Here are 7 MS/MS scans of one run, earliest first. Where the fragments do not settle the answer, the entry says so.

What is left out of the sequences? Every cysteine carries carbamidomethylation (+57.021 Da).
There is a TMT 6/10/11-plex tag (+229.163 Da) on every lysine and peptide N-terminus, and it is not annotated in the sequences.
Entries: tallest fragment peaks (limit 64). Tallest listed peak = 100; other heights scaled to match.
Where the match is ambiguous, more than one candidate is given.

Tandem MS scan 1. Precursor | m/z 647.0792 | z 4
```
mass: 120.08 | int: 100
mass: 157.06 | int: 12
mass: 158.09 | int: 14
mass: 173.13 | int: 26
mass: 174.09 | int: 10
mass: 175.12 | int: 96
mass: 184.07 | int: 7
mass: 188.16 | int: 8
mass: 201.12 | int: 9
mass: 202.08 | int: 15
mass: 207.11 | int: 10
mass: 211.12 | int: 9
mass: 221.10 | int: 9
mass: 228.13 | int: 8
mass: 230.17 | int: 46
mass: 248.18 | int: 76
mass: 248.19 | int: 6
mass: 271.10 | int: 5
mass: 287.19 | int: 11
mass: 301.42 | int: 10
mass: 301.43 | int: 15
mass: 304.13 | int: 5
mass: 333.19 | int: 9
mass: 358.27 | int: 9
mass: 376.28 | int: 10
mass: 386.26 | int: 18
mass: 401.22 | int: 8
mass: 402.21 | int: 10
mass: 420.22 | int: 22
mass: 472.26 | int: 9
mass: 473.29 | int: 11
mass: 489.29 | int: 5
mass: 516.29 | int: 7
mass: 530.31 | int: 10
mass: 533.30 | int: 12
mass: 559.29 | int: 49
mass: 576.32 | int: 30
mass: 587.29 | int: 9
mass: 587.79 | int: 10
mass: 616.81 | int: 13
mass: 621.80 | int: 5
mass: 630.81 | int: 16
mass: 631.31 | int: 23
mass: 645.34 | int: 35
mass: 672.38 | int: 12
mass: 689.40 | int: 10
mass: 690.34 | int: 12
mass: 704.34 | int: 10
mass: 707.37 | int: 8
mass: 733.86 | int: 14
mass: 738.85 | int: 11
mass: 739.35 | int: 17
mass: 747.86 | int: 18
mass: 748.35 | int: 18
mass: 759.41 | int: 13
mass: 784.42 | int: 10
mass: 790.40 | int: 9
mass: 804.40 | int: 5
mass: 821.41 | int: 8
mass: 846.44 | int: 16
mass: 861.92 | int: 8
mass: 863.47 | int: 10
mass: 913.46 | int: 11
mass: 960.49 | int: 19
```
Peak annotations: 175.12 is y1 +R | 489.29 is y4 +SAR | 576.32 is y5 +S | 689.40 is y6 +I | 863.47 is y8 +SS | 287.19 is b1 +G | 386.26 is b2 +V | 473.29 is b3 +S | 530.31 is b4 +G | 645.34 is b5 +D | 401.22 is b6²⁺ +R | 587.29 is b9²⁺ +EEN | 630.81 is b10²⁺ +S | 704.34 is b11²⁺ +F | 747.86 is b12²⁺ +S | 804.40 is b13²⁺ +L | 158.09 is y1-NH3 | 472.26 is y4-NH3 | 559.29 is y5-NH3 | 672.38 is y6-NH3 | 759.41 is y7-NH3 | 846.44 is y8-NH3 | 960.49 is y9-NH3 | 784.42 is b6-NH3 | 913.46 is b7-NH3 | 621.80 is b10-H2O²⁺ | 738.85 is b12-H2O²⁺ | 358.27 is a2 | 173.13 is int(SL-CO) | 174.09 is int(NS-CO) | 184.07 is int(NS-H2O) | 201.12 is int(SL) | 202.08 is int(NS) | 228.13 is int(LN) | 402.21 is int(SSAR) | 120.08 is immonium F | 230.17 is intact tag | 587.79 is b9²⁺ M+1 | 631.31 is b10²⁺ M+1 | 739.35 is b12-H2O²⁺ M+1 | 748.35 is b12²⁺ M+1
Candidates, best first:
1. GVSGDREENSFSLNSSISSARR picked at isotope +1 - 0.98
Monoisotopic mass: 2583.2840 Da
Intensity explained: 72%
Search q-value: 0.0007
Protein's organism: Mus musculus

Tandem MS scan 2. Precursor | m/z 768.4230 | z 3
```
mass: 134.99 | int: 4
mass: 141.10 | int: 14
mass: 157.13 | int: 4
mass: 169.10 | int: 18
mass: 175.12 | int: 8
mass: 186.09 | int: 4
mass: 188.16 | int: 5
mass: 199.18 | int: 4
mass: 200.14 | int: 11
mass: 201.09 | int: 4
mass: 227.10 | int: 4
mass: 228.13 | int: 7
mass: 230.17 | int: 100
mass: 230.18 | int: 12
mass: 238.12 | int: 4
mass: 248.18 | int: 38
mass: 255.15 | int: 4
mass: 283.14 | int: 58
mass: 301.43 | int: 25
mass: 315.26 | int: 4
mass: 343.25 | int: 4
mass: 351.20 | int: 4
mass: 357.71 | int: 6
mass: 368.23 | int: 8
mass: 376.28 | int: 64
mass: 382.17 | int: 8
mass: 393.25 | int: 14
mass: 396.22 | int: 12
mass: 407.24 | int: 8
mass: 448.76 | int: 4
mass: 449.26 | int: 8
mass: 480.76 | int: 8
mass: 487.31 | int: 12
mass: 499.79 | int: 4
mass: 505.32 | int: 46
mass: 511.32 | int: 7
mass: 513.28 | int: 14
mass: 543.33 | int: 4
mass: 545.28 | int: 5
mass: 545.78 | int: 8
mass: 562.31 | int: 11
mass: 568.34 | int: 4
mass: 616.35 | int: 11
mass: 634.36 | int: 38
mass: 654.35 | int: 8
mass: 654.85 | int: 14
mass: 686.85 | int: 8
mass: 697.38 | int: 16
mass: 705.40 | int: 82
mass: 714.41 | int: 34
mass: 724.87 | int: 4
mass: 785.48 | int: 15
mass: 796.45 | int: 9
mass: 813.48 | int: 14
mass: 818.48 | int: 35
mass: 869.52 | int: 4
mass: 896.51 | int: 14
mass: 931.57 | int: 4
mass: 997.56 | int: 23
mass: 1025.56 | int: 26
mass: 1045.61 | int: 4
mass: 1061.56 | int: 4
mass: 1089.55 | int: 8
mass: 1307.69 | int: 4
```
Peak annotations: 376.28 is y1 +K | 505.32 is y2 +E | 634.36 is y3 +E | 705.40 is y4 +A | 818.48 is y5 +L | 931.57 is y6 +L | 1045.61 is y7 +N | 714.41 is b5 | 357.71 is b5²⁺ | 813.48 is b6 +V | 407.24 is b6²⁺ | 480.76 is b7²⁺ +M(+15.99) | 1089.55 is b8 +E | 545.28 is b8²⁺ | 487.31 is y2-H2O | 616.35 is y3-H2O | 511.32 is b3-NH3 | 568.34 is b4-NH3 | 697.38 is b5-NH3 | 796.45 is b6-NH3 | 896.51 is b7-CH4SO | 1025.56 is b8-CH4SO | 1307.69 is b11-CH4SO | 785.48 is a6 | 1061.56 is a8 | 141.10 is int(PA-CO) | 169.10 is int(PA) | 186.09 is int(AN) | 200.14 is int(NL-CO) | 201.09 is int(AE) | 227.10 is int(EP) | 228.13 is int(NL) | 283.14 is int(PAN) | 396.22 is int(PANL) | 230.17 is intact tag | 545.78 is b8²⁺ M+1
Candidates, best first:
1. RAAGEVM(+15.99)EPANLLAEEK picked at isotope +1 - 0.99
Monoisotopic mass: 2301.2404 Da
Intensity explained: 74%
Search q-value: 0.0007
Protein's organism: Mus musculus

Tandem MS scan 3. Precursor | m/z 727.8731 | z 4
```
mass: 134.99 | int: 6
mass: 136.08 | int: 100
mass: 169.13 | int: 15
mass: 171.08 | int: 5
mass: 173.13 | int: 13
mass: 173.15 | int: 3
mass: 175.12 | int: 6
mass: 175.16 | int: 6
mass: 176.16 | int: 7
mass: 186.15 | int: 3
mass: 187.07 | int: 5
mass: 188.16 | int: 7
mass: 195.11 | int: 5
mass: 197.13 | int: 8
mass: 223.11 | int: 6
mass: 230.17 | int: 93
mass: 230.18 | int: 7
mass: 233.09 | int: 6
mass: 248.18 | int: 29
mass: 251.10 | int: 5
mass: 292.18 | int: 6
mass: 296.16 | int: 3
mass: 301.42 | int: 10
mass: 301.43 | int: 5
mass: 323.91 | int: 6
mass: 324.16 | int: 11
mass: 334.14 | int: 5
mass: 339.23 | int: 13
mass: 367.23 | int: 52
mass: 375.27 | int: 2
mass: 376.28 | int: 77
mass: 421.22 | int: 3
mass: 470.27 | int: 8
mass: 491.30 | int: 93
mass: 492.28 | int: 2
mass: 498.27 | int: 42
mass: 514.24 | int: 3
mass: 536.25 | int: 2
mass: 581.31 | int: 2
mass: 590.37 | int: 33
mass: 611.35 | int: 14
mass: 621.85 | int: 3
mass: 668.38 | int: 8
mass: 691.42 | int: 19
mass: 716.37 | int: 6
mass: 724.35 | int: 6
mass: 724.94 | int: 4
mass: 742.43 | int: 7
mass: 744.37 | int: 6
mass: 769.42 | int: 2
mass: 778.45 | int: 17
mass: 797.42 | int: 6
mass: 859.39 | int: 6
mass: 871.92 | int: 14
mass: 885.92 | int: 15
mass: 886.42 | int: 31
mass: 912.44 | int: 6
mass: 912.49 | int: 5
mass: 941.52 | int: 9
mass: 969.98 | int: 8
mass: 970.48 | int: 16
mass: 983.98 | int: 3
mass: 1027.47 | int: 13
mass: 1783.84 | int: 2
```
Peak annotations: 376.28 is y1 +K | 491.30 is y2 +N(+0.98) | 590.37 is y3 +V | 691.42 is y4 +T | 778.45 is y5 +S | 941.52 is y6 +Y | 367.23 is b1 +H | 498.27 is b2 +M | 611.35 is b3 +L | 668.38 is b4 +G | 797.42 is b5 +E | 912.44 is b6 +D | 1027.47 is b7 +D | 514.24 is b7²⁺ | 724.35 is b10²⁺ +YTR | 885.92 is b13²⁺ +PPE | 983.98 is b15²⁺ +PV | 339.23 is a1 | 470.27 is a2 | 769.42 is a5 | 169.13 is int(PV-CO) | 187.07 is int(GE) | 195.11 is int(PP) | 197.13 is int(PV) | 223.11 is int(YS-CO) | 233.09 is int(YS-H2O) | 251.10 is int(YS) | 324.16 is int(PPE) | 421.22 is int(YTR) | 536.25 is int(DYTR) | 136.08 is immonium Y | 230.17 is intact tag | 886.42 is b13²⁺ M+1
Candidates, best first:
1. HMLGEDDYTRPPEPVYSTVN(+0.98)K picked at isotope +1 - 0.90
Monoisotopic mass: 2906.4526 Da
Intensity explained: 78%
Protein's organism: Mus musculus

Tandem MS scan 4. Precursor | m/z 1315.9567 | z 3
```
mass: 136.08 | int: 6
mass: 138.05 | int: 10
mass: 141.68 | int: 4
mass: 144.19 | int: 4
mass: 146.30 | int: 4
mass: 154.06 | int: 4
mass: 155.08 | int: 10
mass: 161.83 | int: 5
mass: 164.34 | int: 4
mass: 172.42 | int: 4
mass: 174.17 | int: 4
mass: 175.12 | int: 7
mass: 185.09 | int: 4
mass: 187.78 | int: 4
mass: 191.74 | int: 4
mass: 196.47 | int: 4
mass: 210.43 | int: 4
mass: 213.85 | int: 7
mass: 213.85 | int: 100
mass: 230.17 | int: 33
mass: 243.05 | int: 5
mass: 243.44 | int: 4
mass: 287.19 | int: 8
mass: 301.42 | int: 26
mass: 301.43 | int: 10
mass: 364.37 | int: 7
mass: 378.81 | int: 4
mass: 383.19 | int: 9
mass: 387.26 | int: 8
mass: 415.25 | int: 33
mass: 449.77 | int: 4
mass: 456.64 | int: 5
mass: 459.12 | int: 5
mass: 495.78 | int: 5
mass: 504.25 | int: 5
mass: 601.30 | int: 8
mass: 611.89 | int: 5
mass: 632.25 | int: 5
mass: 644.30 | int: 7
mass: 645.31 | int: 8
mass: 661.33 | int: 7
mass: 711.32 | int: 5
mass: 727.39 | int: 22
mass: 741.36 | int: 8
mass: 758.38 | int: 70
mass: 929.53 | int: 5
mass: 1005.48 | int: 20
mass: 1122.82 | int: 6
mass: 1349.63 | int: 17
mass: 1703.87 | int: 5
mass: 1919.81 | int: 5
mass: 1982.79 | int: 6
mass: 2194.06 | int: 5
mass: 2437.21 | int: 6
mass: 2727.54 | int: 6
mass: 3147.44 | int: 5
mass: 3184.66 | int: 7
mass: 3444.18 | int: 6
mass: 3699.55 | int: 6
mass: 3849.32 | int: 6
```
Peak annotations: 175.12 is y1 +R | 661.33 is y5 | 758.38 is y6 +P | 287.19 is b1 +G | 415.25 is b2 +Q | 727.39 is b6 | 1005.48 is b8 +YD | 644.30 is y5-NH3 | 741.36 is y6-NH3 | 387.26 is a2 | 383.19 is int(STPP) | 136.08 is immonium Y | 230.17 is intact tag | 645.31 is y5-NH3 M+1
Candidates, best first:
1. GQPGSAYDGTGQPSAAYLSM(+15.99)SQGAVANANSTPPPYER picked at isotope +3 - 0.35
2. GQPGSAYDGTGQP(+15.99)SAAYLSMSQGAVANANSTPPPYER picked at isotope +3 - 0.10
3. GQPGSAYDGTGQ(+0.98)PSAAYLSM(+15.99)SQGAVANANSTPPPYER picked at isotope +2 - 0.10
4. anything else - 0.45

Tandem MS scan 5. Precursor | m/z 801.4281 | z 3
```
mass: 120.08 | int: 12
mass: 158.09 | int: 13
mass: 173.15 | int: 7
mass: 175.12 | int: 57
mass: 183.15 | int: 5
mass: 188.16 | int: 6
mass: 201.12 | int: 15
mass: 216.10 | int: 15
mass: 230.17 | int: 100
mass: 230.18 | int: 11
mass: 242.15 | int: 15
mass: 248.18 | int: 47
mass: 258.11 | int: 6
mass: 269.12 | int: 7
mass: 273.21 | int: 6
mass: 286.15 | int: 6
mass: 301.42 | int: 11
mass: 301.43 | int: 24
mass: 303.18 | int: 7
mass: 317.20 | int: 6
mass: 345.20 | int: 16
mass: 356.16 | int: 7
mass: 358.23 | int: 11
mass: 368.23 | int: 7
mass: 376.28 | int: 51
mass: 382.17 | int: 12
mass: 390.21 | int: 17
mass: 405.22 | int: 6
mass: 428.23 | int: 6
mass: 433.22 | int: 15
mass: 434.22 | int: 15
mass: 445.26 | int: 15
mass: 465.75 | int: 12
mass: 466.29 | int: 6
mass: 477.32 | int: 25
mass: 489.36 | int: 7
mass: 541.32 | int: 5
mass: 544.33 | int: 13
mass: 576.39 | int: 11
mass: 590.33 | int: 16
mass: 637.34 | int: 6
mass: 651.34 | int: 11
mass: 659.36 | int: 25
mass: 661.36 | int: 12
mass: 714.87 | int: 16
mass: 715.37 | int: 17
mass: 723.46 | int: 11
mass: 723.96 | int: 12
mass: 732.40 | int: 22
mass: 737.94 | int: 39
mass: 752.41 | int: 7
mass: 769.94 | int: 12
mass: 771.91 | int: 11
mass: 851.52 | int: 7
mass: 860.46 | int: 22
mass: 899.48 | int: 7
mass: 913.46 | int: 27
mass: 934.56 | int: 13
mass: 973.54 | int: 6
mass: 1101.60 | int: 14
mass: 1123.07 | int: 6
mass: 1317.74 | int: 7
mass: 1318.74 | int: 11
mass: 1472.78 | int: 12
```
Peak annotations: 175.12 is y1 +R | 303.18 is y2 +Q | 390.21 is y3 +S | 590.33 is y5 +SI | 661.36 is y6 +A | 732.40 is y7 +A | 860.46 is y8 +Q | 973.54 is y9 +L | 1101.60 is y10 +Q | 358.23 is b2 +GA | 445.26 is b3 +S | 544.33 is b4 +V | 659.36 is b5 +D | 465.75 is b7²⁺ +RD | 714.87 is b11²⁺ | 158.09 is y1-NH3 | 286.15 is y2-NH3 | 715.37 is y7-NH3 | 913.46 is b7-NH3 | 230.17 is intact tag
Candidates, best first:
1. GASVDRDLQEQLQAASISQR picked at isotope +1 - 0.98
Monoisotopic mass: 2400.2560 Da
Intensity explained: 44%
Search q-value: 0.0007
Protein's organism: Mus musculus

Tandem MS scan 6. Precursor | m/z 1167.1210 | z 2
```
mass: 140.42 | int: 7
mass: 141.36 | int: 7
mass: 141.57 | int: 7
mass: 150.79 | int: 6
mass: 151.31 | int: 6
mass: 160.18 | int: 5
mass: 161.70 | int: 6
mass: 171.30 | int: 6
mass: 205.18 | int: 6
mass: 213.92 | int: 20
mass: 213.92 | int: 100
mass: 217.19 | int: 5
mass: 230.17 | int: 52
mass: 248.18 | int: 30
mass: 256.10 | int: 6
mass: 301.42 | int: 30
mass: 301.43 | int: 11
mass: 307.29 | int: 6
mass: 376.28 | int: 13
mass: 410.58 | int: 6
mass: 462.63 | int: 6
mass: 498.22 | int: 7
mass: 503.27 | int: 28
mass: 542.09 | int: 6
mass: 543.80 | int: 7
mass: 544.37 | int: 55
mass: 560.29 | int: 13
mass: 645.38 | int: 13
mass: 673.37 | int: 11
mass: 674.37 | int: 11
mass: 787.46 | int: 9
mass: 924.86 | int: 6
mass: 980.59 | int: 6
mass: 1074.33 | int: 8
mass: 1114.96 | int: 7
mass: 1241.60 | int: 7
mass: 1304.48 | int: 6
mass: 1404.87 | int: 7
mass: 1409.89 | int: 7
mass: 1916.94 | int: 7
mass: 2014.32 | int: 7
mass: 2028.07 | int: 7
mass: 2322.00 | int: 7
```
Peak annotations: 376.28 is y1 +K | 544.37 is y3 +PA | 503.27 is b3 +SAD | 560.29 is b4 +G | 673.37 is b5 +I | 645.38 is a5 | 230.17 is intact tag | 674.37 is b5 M+1
Candidates, best first:
1. SADGIIAENPDTM(+15.99)GGIPAK picked at isotope +2 - 0.70
2. SADGIIAENP(+15.99)DTMGGIPAK picked at isotope +2 - 0.15
3. anything else - 0.15
The doubt is over which residue is modified.

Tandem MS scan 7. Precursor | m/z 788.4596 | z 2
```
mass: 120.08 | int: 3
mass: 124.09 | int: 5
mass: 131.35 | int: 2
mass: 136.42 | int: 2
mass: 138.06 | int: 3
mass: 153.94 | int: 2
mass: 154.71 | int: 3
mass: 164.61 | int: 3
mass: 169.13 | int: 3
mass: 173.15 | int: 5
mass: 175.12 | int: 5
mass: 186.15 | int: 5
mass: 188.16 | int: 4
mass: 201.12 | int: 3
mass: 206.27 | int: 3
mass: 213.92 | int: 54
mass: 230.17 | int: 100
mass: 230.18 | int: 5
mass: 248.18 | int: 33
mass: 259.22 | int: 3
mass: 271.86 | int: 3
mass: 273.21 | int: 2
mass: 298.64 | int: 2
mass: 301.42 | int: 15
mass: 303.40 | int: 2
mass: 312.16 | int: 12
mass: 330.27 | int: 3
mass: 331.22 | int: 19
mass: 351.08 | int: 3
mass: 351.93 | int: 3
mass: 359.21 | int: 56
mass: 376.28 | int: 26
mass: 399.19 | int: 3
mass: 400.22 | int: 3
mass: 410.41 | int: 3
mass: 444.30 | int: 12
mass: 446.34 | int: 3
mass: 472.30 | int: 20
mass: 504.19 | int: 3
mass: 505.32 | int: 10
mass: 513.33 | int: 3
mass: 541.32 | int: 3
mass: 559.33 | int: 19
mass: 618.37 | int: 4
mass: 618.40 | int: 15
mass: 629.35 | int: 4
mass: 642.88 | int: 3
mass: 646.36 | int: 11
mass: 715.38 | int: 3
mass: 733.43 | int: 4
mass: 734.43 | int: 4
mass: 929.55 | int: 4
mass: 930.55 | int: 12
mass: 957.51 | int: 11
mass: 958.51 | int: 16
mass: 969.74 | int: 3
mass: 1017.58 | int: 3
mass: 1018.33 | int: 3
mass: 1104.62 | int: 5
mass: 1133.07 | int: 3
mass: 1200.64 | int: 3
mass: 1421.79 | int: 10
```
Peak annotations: 376.28 is y1 +K | 505.32 is y2 +E | 618.40 is y3 +L | 733.43 is y4 +D | 929.55 is y6 +PV | 359.21 is b1 +E | 472.30 is b2 +I | 559.33 is b3 +S | 646.36 is b4 +S | 957.51 is b7 +PVD | 541.32 is b3-H2O | 331.22 is a1 | 444.30 is a2 | 618.37 is a4 | 312.16 is int(PVD) | 399.19 is int(SPVD) | 230.17 is intact tag | 734.43 is y4 M+1 | 930.55 is y6 M+1 | 958.51 is b7 M+1
Candidates, best first:
1. EISSPVDLEK picked at isotope +1 - 0.99
Monoisotopic mass: 1573.8969 Da
Intensity explained: 61%
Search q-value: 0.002
Protein's organism: Mus musculus

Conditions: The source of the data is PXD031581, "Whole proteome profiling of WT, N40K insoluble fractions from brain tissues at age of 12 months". Sample source (organism): Mus musculus. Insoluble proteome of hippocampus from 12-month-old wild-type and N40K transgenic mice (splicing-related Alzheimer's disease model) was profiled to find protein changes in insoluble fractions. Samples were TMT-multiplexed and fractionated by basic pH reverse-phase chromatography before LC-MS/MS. Sample conditions: run type: fraction series; material: hippocampus; time: 12 months of age; extract: RIPA-insoluble fraction (8 M urea, 2% SDS); tmt mix: wild type and N40K transgenic; fraction: 36. The protease here was trypsin. The instrument was Q Exactive HF, and the fragmentation method was HCD.